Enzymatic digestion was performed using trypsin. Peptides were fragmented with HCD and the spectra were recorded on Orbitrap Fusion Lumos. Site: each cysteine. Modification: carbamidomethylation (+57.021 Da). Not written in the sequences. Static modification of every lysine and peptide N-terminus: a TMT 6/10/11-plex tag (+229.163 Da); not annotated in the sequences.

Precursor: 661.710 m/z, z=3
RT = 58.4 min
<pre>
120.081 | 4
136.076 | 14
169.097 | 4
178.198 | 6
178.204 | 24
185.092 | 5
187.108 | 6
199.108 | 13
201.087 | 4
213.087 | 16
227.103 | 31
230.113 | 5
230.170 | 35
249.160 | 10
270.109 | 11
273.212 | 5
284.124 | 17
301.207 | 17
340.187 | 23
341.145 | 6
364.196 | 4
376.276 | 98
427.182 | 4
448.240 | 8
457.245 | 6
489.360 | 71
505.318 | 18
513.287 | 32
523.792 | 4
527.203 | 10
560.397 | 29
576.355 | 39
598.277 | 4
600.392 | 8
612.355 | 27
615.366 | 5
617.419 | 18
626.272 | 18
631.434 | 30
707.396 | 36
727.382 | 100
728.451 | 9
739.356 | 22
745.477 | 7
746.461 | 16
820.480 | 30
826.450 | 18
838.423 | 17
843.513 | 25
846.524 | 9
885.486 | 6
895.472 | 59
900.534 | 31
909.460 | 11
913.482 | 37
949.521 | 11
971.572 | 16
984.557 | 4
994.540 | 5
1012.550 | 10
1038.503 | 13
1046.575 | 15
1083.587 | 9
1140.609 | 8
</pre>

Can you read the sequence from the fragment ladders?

Precursor m/z 661.710 at 3+ works out to 1982.108 Da neutral mass.

y-ion series, C-terminus onward, starting at 19.018 (water plus a proton):
y1 376.276: +357.258 = K(+229.16)
y2 489.360: +113.084 = L/I
y3 560.397: +71.037 = A
y4 631.434: +71.037 = A
y5 746.461: +115.027 = D
y6 843.513: +97.052 = P
y7 900.534: +57.021 = G
y8 971.572: +71.038 = A
Between the last y ion and the whole peptide (MH+): 1011.54 = a stretch that the mass alone does not identify

Series: b; read from: N-terminus; start: a proton (1.007):
b1 301.207: +300.200 = A with the terminal +229.16
b3 513.287: +212.080 = a gap (could be D + P, in either order)
b4 612.355: +99.068 = V
b5 727.382: +115.027 = D
b6 826.450: +99.068 = V
b7 913.482: +87.032 = S
b8 1012.550: +99.068 = V
b9 1083.587: +71.037 = A
b10 1140.609: +57.022 = G

So far the sequence reads A{212.080}VDVSVAGPDAALK, with masses in place of the unread parts. Read L as L or I.

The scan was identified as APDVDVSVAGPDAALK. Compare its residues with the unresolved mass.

- PD: calculated 212.080, observed 212.080
Peptide mass: 1982.109 Da (calculated).

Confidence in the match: confident
Annotated peaks: internal VS-H2O (169.097) | internal PD-CO (185.092) | internal VS (187.108) | internal PD (213.087) | cleaved tag (230.170) | internal GPD (270.109) | a1 (273.212) | internal PDA (284.124) | b1 (301.207) | internal AGPD (341.145) | y1 (376.276) | internal PDVD (427.182) | y2 (489.360) | b3 (513.287) | y3 (560.397) | b4 (612.355) | y4 (631.434) | b5 (727.382) | y5-H2O (728.451) | y5 (746.461) | b6 (826.450) | y6 (843.513) | a7 (885.486) | b7-H2O (895.472) | y7 (900.534) | b7 (913.482) | y8 (971.572) | a8 (984.557) | b8-H2O (994.540) | b8 (1012.550) | b9 (1083.587) | b10 (1140.609)